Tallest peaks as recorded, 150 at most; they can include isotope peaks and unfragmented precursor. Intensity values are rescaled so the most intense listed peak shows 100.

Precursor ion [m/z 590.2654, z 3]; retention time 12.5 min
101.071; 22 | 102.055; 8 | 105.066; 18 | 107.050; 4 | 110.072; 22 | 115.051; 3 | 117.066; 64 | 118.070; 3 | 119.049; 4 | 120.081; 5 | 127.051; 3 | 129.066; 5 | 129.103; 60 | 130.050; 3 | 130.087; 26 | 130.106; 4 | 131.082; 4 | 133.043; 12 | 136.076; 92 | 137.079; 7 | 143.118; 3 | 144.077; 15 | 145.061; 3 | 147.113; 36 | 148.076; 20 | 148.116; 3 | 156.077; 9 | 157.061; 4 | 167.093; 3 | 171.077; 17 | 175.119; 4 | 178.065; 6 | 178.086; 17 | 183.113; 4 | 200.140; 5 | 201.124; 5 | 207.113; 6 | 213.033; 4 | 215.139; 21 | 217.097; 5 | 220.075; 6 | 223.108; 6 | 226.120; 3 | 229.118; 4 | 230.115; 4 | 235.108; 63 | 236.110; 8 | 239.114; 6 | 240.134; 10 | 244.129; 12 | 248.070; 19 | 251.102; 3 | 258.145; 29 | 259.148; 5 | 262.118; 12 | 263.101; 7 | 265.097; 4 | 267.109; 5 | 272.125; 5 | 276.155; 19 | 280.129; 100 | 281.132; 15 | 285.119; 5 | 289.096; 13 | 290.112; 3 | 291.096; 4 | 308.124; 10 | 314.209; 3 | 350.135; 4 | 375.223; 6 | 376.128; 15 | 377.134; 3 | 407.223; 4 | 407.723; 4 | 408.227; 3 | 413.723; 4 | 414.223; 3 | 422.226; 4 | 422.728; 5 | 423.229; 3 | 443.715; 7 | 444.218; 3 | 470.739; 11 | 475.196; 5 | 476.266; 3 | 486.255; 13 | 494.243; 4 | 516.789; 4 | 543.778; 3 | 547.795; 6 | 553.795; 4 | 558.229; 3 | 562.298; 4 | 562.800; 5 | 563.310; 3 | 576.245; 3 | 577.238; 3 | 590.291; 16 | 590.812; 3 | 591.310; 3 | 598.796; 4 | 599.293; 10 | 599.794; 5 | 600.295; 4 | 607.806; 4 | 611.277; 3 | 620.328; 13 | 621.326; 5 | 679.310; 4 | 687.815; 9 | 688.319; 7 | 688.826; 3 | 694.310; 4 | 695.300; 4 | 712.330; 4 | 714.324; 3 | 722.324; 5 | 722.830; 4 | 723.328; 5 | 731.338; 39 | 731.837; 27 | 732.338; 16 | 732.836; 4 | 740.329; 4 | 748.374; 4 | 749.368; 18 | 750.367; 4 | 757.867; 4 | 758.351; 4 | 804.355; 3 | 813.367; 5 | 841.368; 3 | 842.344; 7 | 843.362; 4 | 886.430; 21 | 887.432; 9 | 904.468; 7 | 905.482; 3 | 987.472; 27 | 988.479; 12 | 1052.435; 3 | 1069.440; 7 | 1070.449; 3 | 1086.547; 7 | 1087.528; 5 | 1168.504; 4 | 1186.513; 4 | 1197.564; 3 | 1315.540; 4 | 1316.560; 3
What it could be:
- [+57.0215]-SYSC[+57.0215]QVTHEGSTVEK: medium, 65%
Observed mass: 1767.774 Da
Fragment assignments: 101.071 is imm Q, 102.055 is imm E, 110.072 is imm H, 117.066 is a1, 118.070 is a1 iso1, 129.103 is y1-H2O, 130.087 is y1-NH3, 130.106 is y1-H2O iso1, 133.043 is imm C(cam), 136.076 is imm Y, 137.079 is imm Y iso1, 145.061 is b1, 147.113 is y1, 148.116 is y1 iso1, 183.113 is internal-VT-H2O, 201.124 is internal-VT, 220.075 is internal-SC[+57.0215]-CO, 223.108 is internal-YS-CO, 229.118 is internal-VE, 239.114 is internal-TH, 248.070 is internal-SC[+57.0215], 251.102 is internal-YS, 258.145 is y2-H2O, 259.148 is y2-H2O iso1, 267.109 is internal-HE, 276.155 is y2, 280.129 is a2, 281.132 is a2 iso1, 289.096 is internal-C[+57.0215]Q, 290.112 is b2-H2O, 308.124 is b2, 375.223 is y3, 376.128 is internal-SC[+57.0215]Q, 377.134 is internal-SC[+57.0215]Q iso1, 443.715 is y8(2+), 444.218 is y8(2+) iso1, 475.196 is internal-SC[+57.0215]QV, 476.266 is y4, 494.243 is y9(2+), 543.778 is y10(2+), 563.310 is y5, 598.796 is y11-H2O(2+), 599.293 is y11-NH3(2+), 599.794 is y11-NH3(2+) iso1, 600.295 is y11-NH3(2+) iso2, 607.806 is y11(2+), 620.328 is y6, 621.326 is y6 iso1, 679.310 is y12-NH3(2+), 687.815 is y12(2+), 688.319 is y12(2+) iso1, 688.826 is y12(2+) iso2, 722.324 is y13-H2O(2+), 722.830 is y13-H2O(2+) iso1, 723.328 is y13-H2O(2+) iso2, 731.338 is y13(2+), 731.837 is y13(2+) iso1, 732.338 is y13(2+) iso2, 732.836 is y13(2+) iso3, 749.368 is y7, 750.367 is y7 iso1, 804.355 is y14-NH3(2+), 886.430 is y8, 887.432 is y8 iso1, 987.472 is y9, 988.479 is y9 iso1, 1086.547 is y10, 1197.564 is y11-NH3

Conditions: Proteolysis was carried out with trypsin. Instrument: Q Exactive HF, HCD.